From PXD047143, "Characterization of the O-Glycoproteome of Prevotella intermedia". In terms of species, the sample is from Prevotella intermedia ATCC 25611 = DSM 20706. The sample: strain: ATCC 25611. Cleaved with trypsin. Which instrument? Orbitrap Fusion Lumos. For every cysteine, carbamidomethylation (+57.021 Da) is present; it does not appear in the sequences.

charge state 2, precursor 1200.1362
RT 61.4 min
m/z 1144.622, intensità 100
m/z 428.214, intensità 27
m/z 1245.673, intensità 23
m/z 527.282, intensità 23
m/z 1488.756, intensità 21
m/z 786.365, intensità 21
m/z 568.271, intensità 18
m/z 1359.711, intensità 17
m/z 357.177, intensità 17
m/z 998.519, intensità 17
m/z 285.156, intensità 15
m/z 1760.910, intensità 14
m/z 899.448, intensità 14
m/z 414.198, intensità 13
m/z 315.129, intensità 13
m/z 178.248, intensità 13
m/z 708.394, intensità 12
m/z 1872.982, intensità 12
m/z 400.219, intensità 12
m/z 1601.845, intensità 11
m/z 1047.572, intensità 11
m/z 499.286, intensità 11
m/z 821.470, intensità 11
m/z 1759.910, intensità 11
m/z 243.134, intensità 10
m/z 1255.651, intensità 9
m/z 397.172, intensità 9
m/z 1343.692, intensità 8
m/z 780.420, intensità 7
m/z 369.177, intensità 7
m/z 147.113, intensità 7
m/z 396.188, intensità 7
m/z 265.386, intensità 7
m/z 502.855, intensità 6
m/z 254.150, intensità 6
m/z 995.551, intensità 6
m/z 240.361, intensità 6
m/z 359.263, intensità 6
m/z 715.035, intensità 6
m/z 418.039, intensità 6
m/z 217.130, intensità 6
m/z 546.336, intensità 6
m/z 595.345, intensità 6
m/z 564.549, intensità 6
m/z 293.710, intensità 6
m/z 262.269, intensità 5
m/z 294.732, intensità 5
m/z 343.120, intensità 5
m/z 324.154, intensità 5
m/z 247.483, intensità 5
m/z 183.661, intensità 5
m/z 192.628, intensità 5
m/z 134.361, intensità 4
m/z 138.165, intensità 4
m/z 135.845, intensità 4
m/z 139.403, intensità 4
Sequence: IENAVLSALENTPPELYADIVK - very high
Precursor error: -2.2 ppm
Cleavages seen: 15 of 21
Organism: Prevotella intermedia
Stretches of unproven order: I1-E2, S7-A8, P14-E15, Y17-D19, I20-V21
Fragment assignments: y1 147.11, b2 243.13, internal-NAV 285.16, internal-ENA 315.13, internal-PPE 324.15, b3 357.18, y3 359.26, a4 400.22, internal-ENAV 414.20, b4 428.21, a5 499.29, b5 527.28, y6 708.39, b8-H2O 780.42, y7 821.47, y9 1047.57, y10 1144.62, y11 1245.67, b12 1255.65, y12 1359.71, y13 1488.76, y14 1601.85, y16 1759.91, y16 isotope 1760.91, y17 1872.98